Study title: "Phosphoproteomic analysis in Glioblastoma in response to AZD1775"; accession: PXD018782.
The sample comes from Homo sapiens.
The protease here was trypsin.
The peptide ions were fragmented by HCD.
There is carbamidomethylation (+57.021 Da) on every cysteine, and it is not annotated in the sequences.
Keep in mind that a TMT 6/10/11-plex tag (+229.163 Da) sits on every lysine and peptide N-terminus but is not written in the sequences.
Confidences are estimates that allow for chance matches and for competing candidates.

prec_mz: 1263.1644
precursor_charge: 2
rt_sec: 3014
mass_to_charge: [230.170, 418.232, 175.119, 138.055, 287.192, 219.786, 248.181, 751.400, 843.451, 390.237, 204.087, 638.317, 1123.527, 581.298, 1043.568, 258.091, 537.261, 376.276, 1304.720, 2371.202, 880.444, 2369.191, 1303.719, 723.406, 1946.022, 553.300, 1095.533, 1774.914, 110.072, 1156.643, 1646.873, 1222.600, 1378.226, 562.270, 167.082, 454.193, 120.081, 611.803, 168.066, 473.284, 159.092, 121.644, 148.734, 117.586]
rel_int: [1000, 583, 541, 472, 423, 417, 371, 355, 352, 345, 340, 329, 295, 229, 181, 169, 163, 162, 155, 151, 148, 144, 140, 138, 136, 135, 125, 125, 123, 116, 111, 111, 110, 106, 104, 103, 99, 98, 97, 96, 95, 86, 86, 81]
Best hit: GMYGIENEVFLSLPCILNAR, probability 99%
PTMs: only the fixed ones
Molecular formula: C110[13C]4H182N27[15N]O32S2
Calculated monoisotopic mass: 2524.3021 Da
Protein: L-lactate dehydrogenase B chain (LDHB, P07195)
Protein's organism: Homo sapiens
Observed mass: 2524.314 Da
Assignments: 120.081 (imm. F) | 175.119 (y1) | 230.170 (intact tag) | 258.091 (internal-PC) | 287.192 (b1) | 390.237 (a2) | 418.232 (b2) | 473.284 (y4) | 553.300 (a3) | 581.298 (b3) | 638.317 (b4) | 723.406 (a5) | 751.400 (b5) | 843.451 (y7) | 880.444 (b6) | 1043.568 (y9) | 1095.533 (a8) | 1123.527 (b8) | 1156.643 (y10) | 1222.600 (b9) | 1303.719 (y11) | 1304.720 (y11 iso1) | 1774.914 (y15)